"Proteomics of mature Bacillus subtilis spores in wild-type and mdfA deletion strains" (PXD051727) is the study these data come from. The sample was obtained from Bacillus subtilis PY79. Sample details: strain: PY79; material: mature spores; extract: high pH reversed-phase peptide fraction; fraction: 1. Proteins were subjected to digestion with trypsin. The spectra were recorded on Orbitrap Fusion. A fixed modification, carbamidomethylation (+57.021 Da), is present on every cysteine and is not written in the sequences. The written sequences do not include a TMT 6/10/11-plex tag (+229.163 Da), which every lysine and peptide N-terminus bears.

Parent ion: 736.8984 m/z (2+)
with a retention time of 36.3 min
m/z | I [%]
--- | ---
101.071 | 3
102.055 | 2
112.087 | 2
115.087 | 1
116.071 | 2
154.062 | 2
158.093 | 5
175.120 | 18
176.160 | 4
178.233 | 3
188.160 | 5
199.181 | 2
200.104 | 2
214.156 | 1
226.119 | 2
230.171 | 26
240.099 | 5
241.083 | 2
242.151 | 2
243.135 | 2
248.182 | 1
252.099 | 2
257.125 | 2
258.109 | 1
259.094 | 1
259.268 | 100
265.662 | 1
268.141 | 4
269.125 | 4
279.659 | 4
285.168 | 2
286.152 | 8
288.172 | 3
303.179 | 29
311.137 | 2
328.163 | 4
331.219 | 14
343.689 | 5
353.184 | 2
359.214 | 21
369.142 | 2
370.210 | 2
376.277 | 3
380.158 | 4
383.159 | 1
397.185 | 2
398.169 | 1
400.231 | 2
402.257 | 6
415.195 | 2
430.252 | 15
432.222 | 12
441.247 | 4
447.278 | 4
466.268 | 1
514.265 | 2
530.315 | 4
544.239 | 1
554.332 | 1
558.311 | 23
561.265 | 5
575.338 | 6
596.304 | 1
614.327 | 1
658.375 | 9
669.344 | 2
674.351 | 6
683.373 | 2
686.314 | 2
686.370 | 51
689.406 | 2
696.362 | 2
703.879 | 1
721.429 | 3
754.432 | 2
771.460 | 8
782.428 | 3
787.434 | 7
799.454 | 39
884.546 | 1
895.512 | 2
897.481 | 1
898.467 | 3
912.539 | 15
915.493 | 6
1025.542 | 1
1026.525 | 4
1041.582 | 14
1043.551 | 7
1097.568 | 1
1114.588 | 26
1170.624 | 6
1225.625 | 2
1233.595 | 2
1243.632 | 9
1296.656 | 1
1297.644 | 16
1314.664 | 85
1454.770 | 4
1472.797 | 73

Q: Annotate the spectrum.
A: y1+ (175.12); y2+ (303.18); y3+ (432.22); y4+ (561.27); y5+ (674.35); y6+ (787.43); y7+ (915.49); y8+ (1043.55); y9+ (1114.59); b1+ (359.21); b2+ (430.25); b3+ (558.31); b4+ (686.37); b5+ (799.45); b6+ (912.54); b7+ (1041.58); b8+ (1170.62); y1-NH3+ (158.09); y2-H2O+ (285.17); y2-NH3+ (286.15); y3-NH3+ (415.20); y4-NH3+ (544.24); y7-H2O+ (897.48); y7-NH3+ (898.47); y8-H2O+ (1025.54); y8-NH3+ (1026.53); y9-NH3+ (1097.57); b4-NH3+ (669.34); b5-NH3+ (782.43); b6-NH3+ (895.51); a1+ (331.22); a2+ (402.26); a3+ (530.32); a4+ (658.38); a5+ (771.46); a6+ (884.55); p+ (1472.80); int(AQ) (200.10); int(QL-CO) (214.16); int(EQ-H2O) (240.10); int(EE-H2O) (241.08); int(QL) (242.15); int(IE) (243.14); int(QQ) (257.13); int(EQ) (258.11); int(EE) (259.09); int(AQQ) (328.16); int(QQL) (370.21); int(AQQL) (441.25); imm. Q (101.07); imm. E (102.06); imm. R-NH3 (112.09); cleaved tag (230.17)

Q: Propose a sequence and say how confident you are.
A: EAQQLIEEQR
Probability correct: 0.99